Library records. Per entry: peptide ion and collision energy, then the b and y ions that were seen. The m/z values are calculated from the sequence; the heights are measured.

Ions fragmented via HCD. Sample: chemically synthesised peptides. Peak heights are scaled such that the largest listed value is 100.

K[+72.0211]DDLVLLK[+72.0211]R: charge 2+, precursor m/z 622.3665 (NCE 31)
175.119 44 y1
316.150 44 b2
375.235 34 y2
431.177 82 b3
488.319 44 y3
544.261 30 b4
601.403 100 y4
643.330 10 b5
700.472 78 y5
756.414 4 b6
813.556 32 y6
869.498 1 b7
928.583 67 y7
1043.609 44 y8
1069.614 1 b8

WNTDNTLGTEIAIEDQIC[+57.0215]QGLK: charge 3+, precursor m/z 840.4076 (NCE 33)
147.113 32 y1
260.197 4 y2
301.130 14 b2
317.218 40 y3
402.177 7 b3
445.277 25 y4
602.306 5 y10++
605.308 92 y5
631.247 8 b5
718.392 41 y6
732.295 10 b6
845.379 10 b7
846.450 24 y7
961.477 85 y8
1003.448 5 b9
1090.520 100 y9
1132.491 38 b10
1203.604 50 y10
1274.641 41 y11
1316.612 5 b12
1387.725 6 y12

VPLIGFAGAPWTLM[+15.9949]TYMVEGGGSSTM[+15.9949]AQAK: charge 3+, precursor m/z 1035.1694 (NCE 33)
147.113 21 y1
197.128 34 b2
218.150 21 y2
310.213 26 b3
346.208 12 y3
417.246 31 y4
423.297 14 b4
480.318 7 b5
564.281 14 y5
627.386 11 b6
665.329 11 y6
698.424 15 b7
752.361 17 y7
755.445 8 b8
826.482 100 b9
839.393 16 y8
896.414 28 y9
953.436 34 y10
1010.457 82 y11
1109.614 31 b11
1139.500 73 y12
1139.513 73 y21++
1210.662 30 b12
1238.568 33 y13
1323.746 32 b13
1369.609 14 y14

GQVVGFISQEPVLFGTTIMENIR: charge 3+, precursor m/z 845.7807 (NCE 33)
175.119 98 y1
186.087 89 b2
266.148 14 y4++
285.156 49 b3
288.203 17 y2
384.224 14 b4
402.246 18 y3
531.289 36 y4
588.314 17 b6
662.329 64 y5
701.398 16 b7
775.413 51 y6
876.461 43 y7
977.508 36 y8
1034.530 100 y9
1045.531 18 b10
1181.598 81 y10
1294.682 34 y11
1490.804 25 y13

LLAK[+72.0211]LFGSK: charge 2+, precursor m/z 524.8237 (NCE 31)
147.113 15 y1
227.175 35 b2
234.145 8 y2
276.163 4 y5++
291.166 14 y3
298.213 5 b3
376.221 4 y6++
411.740 5 y7++
438.235 27 y4
451.771 1 b8++
498.329 2 b4
551.319 31 y5
611.413 1 b5
751.435 26 y6
822.472 100 y7
935.556 17 y8

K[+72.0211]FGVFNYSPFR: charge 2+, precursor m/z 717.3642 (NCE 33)
175.119 11 y1
348.192 17 b2
405.213 37 b3
419.240 13 y3
504.282 4 b4
506.272 16 y4
515.261 1 y8++
669.336 12 y5
783.378 21 y6
930.447 63 y7
1029.515 9 y8
1086.537 100 y9
1233.605 34 y10

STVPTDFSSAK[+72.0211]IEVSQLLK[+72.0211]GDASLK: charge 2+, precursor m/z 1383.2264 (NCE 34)
347.229 35 y3
418.266 40 y4
590.314 100 y6
790.430 57 y7
903.515 49 y8
1459.800 51 y13

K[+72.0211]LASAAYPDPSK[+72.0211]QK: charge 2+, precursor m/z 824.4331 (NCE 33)
147.113 5 y1
275.171 3 y2
314.207 22 b2
385.245 37 b3
436.230 1 y7++
472.277 4 b4
475.287 7 y3
495.251 1 b9++
543.314 4 b5
562.320 4 y4
614.351 4 b6
659.372 100 y5
774.399 4 y6
777.414 2 b7
871.452 59 y7
1034.515 22 y8
1105.552 17 y9
1176.589 10 y10
1263.622 13 y11
1334.659 19 y12
1447.743 2 y13